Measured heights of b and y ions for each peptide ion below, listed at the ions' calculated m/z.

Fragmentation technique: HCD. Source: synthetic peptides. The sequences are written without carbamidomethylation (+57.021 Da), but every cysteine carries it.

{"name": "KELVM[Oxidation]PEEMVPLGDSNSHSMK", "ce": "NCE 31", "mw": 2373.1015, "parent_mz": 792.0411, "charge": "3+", "ions": [[147.113,16,"y1"],[357.696,5,"b6^2"],[365.185,7,"y3"],[422.218,7,"b7^2"],[470.297,8,"b4"],[486.739,11,"b8^2"],[502.244,7,"y4"],[538.245,6,"y10^2"],[586.772,99,"y11^2"],[617.333,25,"b5"],[790.351,18,"y7"],[792.886,56,"b14^2"],[905.378,8,"y8"],[962.400,53,"y9"],[972.471,37,"b8"],[1075.484,26,"y10"],[1103.511,51,"b9"],[1172.536,100,"y11"],[1202.580,34,"b10"]]}

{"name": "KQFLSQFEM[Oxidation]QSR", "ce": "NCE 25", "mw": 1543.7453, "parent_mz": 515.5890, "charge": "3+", "ions": [[175.119,9,"y1"],[257.161,5,"b2"],[262.151,20,"y2"],[269.126,10,"y4^2"],[302.676,8,"b5^2"],[333.647,17,"y5^2"],[366.706,7,"b6^2"],[390.210,38,"y3"],[404.229,16,"b3"],[407.182,60,"y6^2"],[440.240,14,"b7^2"],[471.211,9,"y7^2"],[504.761,11,"b8^2"],[514.727,18,"y8^2"],[517.313,52,"b4"],[537.245,100,"y4"],[571.269,4,"y9^2"],[578.279,4,"b9^2"],[604.345,28,"b5"],[642.308,2,"b10^2"],[644.803,3,"y10^2"],[666.288,94,"y5"],[732.404,86,"b6"],[813.356,73,"y6"],[879.472,19,"b7"],[941.415,2,"y7"],[1008.515,4,"b8"],[1028.447,2,"y8"]]}

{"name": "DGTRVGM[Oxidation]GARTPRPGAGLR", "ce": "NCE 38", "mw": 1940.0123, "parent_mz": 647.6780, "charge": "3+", "ions": [[173.056,4,"b2"],[175.119,100,"y1"],[274.103,5,"b3"],[285.672,7,"y6^2"],[288.203,2,"y2"],[345.224,2,"y3"],[412.248,26,"y8^2"],[430.204,17,"b4"],[462.772,8,"y9^2"],[473.283,4,"y5"],[509.248,6,"b10^2"],[529.273,3,"b5"],[540.823,3,"y10^2"],[570.336,56,"y6"],[576.341,26,"y11^2"],[604.852,20,"y12^2"],[823.490,9,"y8"],[924.537,5,"y9"]]}

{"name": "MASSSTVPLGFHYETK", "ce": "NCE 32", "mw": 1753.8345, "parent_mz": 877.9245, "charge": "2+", "ions": [[147.113,3,"y1"],[203.085,18,"b2"],[248.160,8,"y2"],[290.117,8,"b3"],[377.149,3,"b4"],[377.203,3,"y3"],[540.266,9,"y4"],[546.280,6,"y9^2"],[565.229,2,"b6"],[664.297,1,"b7"],[677.325,17,"y5"],[824.394,4,"y6"],[881.415,14,"y7"],[994.499,5,"y8"],[1091.552,100,"y9"],[1190.620,13,"y10"],[1291.668,7,"y11"],[1378.700,8,"y12"],[1465.732,3,"y13"],[1552.764,3,"y14"]]}

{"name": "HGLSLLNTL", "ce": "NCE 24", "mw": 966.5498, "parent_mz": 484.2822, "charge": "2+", "ions": [[132.102,18,"y1"],[195.088,2,"b2"],[233.150,48,"y2"],[254.648,1,"b5^2"],[308.172,3,"b3"],[311.190,16,"b6^2"],[347.193,9,"y3"],[368.211,11,"b7^2"],[395.204,4,"b4"],[418.735,57,"b8^2"],[460.277,2,"y4"],[508.288,45,"b5"],[621.372,83,"b6"],[735.415,100,"b7"],[836.462,30,"b8"]]}

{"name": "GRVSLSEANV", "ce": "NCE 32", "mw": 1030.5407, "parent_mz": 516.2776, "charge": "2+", "ions": [[118.086,14,"y1"],[214.130,2,"b2"],[232.129,22,"y2"],[257.161,1,"b5^2"],[300.677,2,"b6^2"],[303.166,2,"y3"],[313.198,2,"b3"],[365.198,5,"b7^2"],[400.230,7,"b4"],[400.717,4,"b8^2"],[432.209,1,"y4"],[457.738,1,"b9^2"],[513.314,26,"b5"],[519.241,1,"y5"],[600.346,27,"b6"],[729.389,100,"b7"],[800.426,62,"b8"],[914.469,34,"b9"]]}

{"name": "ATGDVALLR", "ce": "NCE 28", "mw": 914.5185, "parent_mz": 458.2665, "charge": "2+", "ions": [[173.092,34,"b2"],[175.119,6,"y1"],[230.114,1,"b3"],[286.200,2,"y5^2"],[288.203,6,"y2"],[343.713,1,"y6^2"],[345.140,9,"b4"],[372.224,1,"y7^2"],[401.287,15,"y3"],[422.748,8,"y8^2"],[444.209,4,"b5"],[472.324,53,"y4"],[515.246,1,"b6"],[571.393,28,"y5"],[628.330,1,"b7"],[686.420,16,"y6"],[743.441,100,"y7"],[844.489,6,"y8"]]}

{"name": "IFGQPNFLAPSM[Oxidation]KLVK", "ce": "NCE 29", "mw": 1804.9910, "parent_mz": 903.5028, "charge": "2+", "ions": [[147.113,18,"y1"],[246.181,8,"y2"],[261.160,71,"b2"],[318.181,15,"b3"],[359.265,5,"y3"],[446.240,22,"b4"],[543.293,12,"b5"],[657.336,6,"b6"],[680.886,65,"y12^2"],[773.427,14,"y14^2"],[818.480,66,"y7"],[830.450,6,"b15^2"],[846.961,10,"y15^2"],[889.518,37,"y8"],[917.488,7,"b8"],[988.525,6,"b9"],[1002.602,26,"y9"],[1149.670,13,"y10"],[1263.713,10,"y11"],[1360.766,100,"y12"],[1545.846,5,"y14"]]}

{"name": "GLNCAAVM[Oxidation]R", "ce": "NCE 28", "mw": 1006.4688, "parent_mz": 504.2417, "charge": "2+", "ions": [[171.113,40,"b2"],[175.119,14,"y1"],[285.156,25,"b3"],[322.154,24,"y2"],[362.167,18,"y6^2"],[419.189,73,"y7^2"],[421.223,34,"y3"],[445.186,9,"b4"],[475.731,9,"y8^2"],[492.260,83,"y4"],[516.224,7,"b5"],[563.297,100,"y5"],[723.328,68,"y6"],[837.371,61,"y7"]]}

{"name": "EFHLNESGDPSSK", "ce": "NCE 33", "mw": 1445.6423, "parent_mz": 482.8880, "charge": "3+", "ions": [[147.113,12,"y1"],[161.092,1,"y3^2"],[209.618,16,"y4^2"],[234.145,18,"y2"],[321.177,17,"y3"],[385.677,2,"b6^2"],[414.177,13,"b3"],[418.230,100,"y4"],[527.261,5,"b4"],[533.257,7,"y5"],[590.278,29,"y6"],[641.304,8,"b5"],[677.310,19,"y7"],[770.347,6,"b6"],[806.353,3,"y8"],[914.400,1,"b8"],[1029.427,1,"b9"]]}